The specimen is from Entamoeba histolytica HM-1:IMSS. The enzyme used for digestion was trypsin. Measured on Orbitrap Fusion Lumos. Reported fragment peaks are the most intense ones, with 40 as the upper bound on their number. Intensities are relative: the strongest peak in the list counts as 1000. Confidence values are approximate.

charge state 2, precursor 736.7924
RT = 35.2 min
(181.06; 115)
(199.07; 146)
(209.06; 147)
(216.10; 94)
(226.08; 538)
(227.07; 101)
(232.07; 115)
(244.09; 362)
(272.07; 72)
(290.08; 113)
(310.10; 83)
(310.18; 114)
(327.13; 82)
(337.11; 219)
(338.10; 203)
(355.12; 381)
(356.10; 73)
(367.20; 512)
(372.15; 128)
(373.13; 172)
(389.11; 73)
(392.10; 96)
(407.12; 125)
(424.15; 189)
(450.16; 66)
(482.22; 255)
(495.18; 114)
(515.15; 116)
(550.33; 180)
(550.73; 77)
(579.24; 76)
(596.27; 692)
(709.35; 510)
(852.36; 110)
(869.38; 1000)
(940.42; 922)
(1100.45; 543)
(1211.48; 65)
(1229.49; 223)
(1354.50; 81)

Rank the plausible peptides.
ENEC(cam)AC(cam)INDGYK (99%)

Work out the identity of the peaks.
216.10 -> a2; 226.08 -> b2-H2O; 227.07 -> b2-NH3; 232.07 -> C(cam)A internal; 244.09 -> b2; 272.07 -> EC(cam)-H2O internal; 290.08 -> EC(cam) internal; 310.18 -> y2; 355.12 -> b3-H2O; 356.10 -> b3-NH3; 367.20 -> y3; 373.13 -> b3; 392.10 -> C(cam)AC(cam) internal; 450.16 -> NDGY internal; 482.22 -> y4; 515.15 -> b4-H2O; 550.73 -> y9++; 579.24 -> y5-NH3; 596.27 -> y5; 709.35 -> y6; 852.36 -> y7-NH3; 869.38 -> y7; 940.42 -> y8; 1100.45 -> y9; 1211.48 -> y10-H2O; 1229.49 -> y10